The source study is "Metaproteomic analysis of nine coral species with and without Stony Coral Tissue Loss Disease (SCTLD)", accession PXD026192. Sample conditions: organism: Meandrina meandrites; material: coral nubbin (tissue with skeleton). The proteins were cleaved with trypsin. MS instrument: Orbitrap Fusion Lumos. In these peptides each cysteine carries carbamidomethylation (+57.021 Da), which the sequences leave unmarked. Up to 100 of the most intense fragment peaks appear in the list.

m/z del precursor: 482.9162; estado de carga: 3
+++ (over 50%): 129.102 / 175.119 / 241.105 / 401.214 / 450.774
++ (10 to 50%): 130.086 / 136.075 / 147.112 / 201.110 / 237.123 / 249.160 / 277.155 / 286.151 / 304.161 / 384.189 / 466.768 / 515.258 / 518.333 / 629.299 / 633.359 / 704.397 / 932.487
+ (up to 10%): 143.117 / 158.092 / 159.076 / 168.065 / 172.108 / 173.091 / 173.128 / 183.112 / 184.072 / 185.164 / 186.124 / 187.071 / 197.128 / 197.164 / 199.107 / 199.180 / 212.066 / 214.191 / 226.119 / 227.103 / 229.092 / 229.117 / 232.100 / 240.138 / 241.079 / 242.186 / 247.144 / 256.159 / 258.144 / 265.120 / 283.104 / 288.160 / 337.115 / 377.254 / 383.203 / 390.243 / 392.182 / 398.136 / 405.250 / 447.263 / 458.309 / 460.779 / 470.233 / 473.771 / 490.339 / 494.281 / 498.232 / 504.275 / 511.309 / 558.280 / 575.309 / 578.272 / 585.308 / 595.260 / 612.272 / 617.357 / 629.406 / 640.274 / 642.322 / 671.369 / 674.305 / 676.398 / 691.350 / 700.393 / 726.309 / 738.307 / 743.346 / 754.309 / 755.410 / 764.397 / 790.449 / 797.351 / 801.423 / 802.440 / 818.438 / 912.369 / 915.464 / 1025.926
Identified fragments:
136.075  immonium Y
158.092  y1-NH3+
159.076  internal-DA-CO
175.119  y1+
187.071  internal-DA
199.107  internal-PE-CO
201.110  y3++
214.191  a2+
227.103  internal-PE
229.092  internal-NN
229.117  internal-ID
242.186  b2+
249.160  internal-IY-CO
277.155  internal-IY
286.151  y2-H2O+
304.161  y2+
377.254  a3+
383.203  y3-H2O+
384.189  y3-NH3+
392.182  internal-YID
401.214  y3+
405.250  b3+
490.339  a4+
498.232  y4-NH3+
515.258  y4+
518.333  b4+
612.272  y5-NH3+
629.299  y5+
633.359  b5+
676.398  a6+
704.397  b6+
726.309  y6-NH3+
743.346  y6+
790.449  a7+
797.351  y7-NH3+
818.438  b7+
915.464  b8-NH3+
932.487  b8+
Putative IDs:
* KIYIDANNNPER (prob. 99%)
Theoretical neutral mass: 1445.7263 Da
Precursor mass error: +0.3 ppm
Matched intensity: 49%
Precursor neutral mass: 1445.727 Da
Peptide ends: one end was not made by the enzyme
Order not fixed by the main ion series: K1-I2